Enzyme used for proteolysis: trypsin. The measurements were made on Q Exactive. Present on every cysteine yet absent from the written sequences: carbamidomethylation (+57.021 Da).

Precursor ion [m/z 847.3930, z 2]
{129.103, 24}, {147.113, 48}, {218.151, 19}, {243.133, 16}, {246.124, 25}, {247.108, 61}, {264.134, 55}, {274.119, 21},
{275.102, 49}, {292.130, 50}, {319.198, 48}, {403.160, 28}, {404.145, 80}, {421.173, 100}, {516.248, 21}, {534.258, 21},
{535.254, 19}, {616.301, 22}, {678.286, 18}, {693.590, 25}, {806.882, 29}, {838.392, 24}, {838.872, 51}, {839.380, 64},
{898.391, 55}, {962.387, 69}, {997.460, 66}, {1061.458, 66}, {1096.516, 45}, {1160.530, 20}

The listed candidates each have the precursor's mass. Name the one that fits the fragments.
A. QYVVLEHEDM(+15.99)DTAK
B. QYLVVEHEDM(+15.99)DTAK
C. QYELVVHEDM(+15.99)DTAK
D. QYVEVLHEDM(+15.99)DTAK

The peptide is QYELVVHEDM(+15.99)DTAK (C).

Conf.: 0.99
Fragment annotation:
- y1-H2O, 129.103
- y1, 147.113
- y2, 218.151
- int EL, 243.133
- a2, 264.134
- b2-H2O, 274.119
- b2-NH3, 275.102
- b2, 292.130
- y3, 319.198
- b3-H2O, 403.160
- b3-NH3, 404.145
- b3, 421.173
- b4-H2O, 516.248
- b4, 534.258
- b5-NH3, 616.301
- p-H2O 2+, 838.392
- p-NH3 2+, 838.872
- p-NH3 2+ isotope, 839.380
- y8-CH4SO, 898.391
- y8, 962.387
- y9-CH4SO, 997.460
- y9, 1061.458
- y10, 1160.530